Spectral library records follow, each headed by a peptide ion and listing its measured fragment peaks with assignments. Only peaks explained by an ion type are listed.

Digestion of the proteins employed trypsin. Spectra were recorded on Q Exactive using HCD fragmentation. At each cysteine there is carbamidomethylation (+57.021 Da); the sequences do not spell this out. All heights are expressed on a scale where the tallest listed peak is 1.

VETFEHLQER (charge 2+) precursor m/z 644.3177
102.055:0.016 "immonium E"
110.071:0.052 "immonium H"
120.081:0.035 "immonium F"
175.118:0.220 "y(1)"
201.122:0.462 "a(2)"
221.127:0.093 "TF-CO internal"
229.117:0.600 "b(2)"
231.096:0.019 "ET internal"
249.122:0.077 "TF internal"
277.118:0.033 "FE internal"
304.159:0.088 "y(2)"
312.153:0.084 "b(3)-H2O"
330.164:0.242 "b(3)"
341.683:0.098 "y(5)++"
378.164:0.046 "ETF internal"
397.199:0.033 "y(6)-H2O++"
406.206:0.081 "y(6)++"
432.219:0.241 "y(3)"
459.221:0.054 "b(4)-H2O"
477.229:0.017 "b(4)"
479.739:0.242 "y(7)++"
521.256:0.169 "y(8)-H2O++"
530.263:1.000 "y(8)++"
545.301:0.322 "y(4)"
585.779:0.217 "y(9)-H2O++"
594.783:0.366 "y(9)++"
606.274:0.043 "b(5)"
635.313:0.281 "precursor-H2O++"
682.360:0.602 "y(5)"
715.340:0.020 "a(6)"
743.333:0.107 "b(6)"
793.385:0.037 "y(6)-H2O"
811.402:0.462 "y(6)"
958.469:0.314 "y(7)"
984.469:0.033 "b(8)"
1059.516:0.584 "y(8)"
1188.560:0.058 "y(9)"
Chance of being right: 99%

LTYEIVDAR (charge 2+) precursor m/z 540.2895
84.045:0.053 "immonium E-H2O"
86.097:1.000 "immonium L/I"
88.040:0.034 "immonium D"
102.055:0.047 "immonium E"
136.075:0.602 "immonium Y"
175.118:0.157 "y(1)"
187.143:0.386 "a(2)"
197.128:0.107 "b(2)-H2O"
215.138:0.306 "b(2)"
237.122:0.128 "TY-CO internal"
246.155:0.533 "y(2)"
247.108:0.029 "TY-H2O internal"
265.117:0.177 "TY internal"
293.112:0.215 "YE internal"
360.189:0.103 "b(3)-H2O"
361.183:0.091 "y(3)"
394.158:0.037 "TYE internal"
406.196:0.044 "YEI internal"
433.218:0.036 "y(7)++"
460.249:0.242 "y(4)"
507.243:0.073 "b(4)"
573.333:0.437 "y(5)"
684.359:0.070 "y(6)-H2O"
702.375:0.401 "y(6)"
865.437:0.616 "y(7)"
966.483:0.154 "y(8)"
Chance of being right: 99%

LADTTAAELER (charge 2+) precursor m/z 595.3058
84.045:0.067 "immonium E-H2O"
86.097:1.000 "immonium L/I"
157.133:0.518 "a(2)"
158.092:0.037 "y(1)-NH3"
159.076:0.041 "AD-CO internal"
175.118:0.328 "y(1)"
185.128:0.462 "b(2)"
187.071:0.111 "AD internal"
189.086:0.068 "DT-CO internal"
217.081:0.102 "DT internal"
288.116:0.041 "ADT internal"
300.154:0.224 "b(3)"
304.161:0.039 "y(2)"
401.201:0.075 "b(4)"
417.244:0.109 "y(3)"
484.237:0.054 "b(5)-H2O"
494.241:0.086 "y(9)-H2O++"
529.756:0.044 "y(10)-H2O++"
546.286:0.127 "y(4)"
586.300:0.057 "precursor-H2O++"
617.322:0.411 "y(5)"
688.359:0.607 "y(6)"
789.406:0.470 "y(7)"
890.455:0.299 "y(8)"
987.471:0.052 "y(9)-H2O"
1005.480:0.693 "y(9)"
1076.516:0.229 "y(10)"
Chance of being right: 99%

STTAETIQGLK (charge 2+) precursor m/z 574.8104
84.045:0.144 "immonium E-H2O"
84.081:0.071 "immonium K-NH3"
86.097:0.035 "immonium L/I"
101.071:0.042 "immonium Q"
102.055:0.024 "immonium E"
129.102:0.071 "y(1)-H2O"
130.086:0.075 "y(1)-NH3"
145.096:0.272 "TA-CO internal"
147.112:0.229 "y(1)"
155.081:0.092 "TA-H2O internal"
161.091:0.568 "a(2)"
171.076:0.273 "b(2)-H2O"
173.091:0.312 "TA internal"
175.107:0.037 "TT-CO internal"
185.091:0.032 "TT-H2O internal"
189.086:0.507 "b(2)"
201.087:0.030 "AE internal"
203.100:0.029 "TT internal"
260.197:0.030 "y(2)"
272.123:0.603 "b(3)-H2O"
284.123:0.084 "TAE-H2O internal"
290.134:0.036 "b(3)"
302.133:0.095 "TAE internal"
317.217:0.321 "y(3)"
343.159:0.163 "b(4)-H2O"
361.171:0.037 "b(4)"
421.240:0.042 "y(8)-H2O++"
428.248:0.068 "y(4)-NH3"
445.273:0.224 "y(4)"
471.765:0.418 "y(9)-H2O++"
480.768:0.035 "y(9)++"
558.358:0.226 "y(5)"
565.803:0.108 "precursor-H2O++"
659.405:0.674 "y(6)"
770.435:0.148 "y(7)-H2O"
788.446:1.000 "y(7)"
859.483:0.848 "y(8)"
960.532:0.814 "y(9)"
Chance of being right: 99%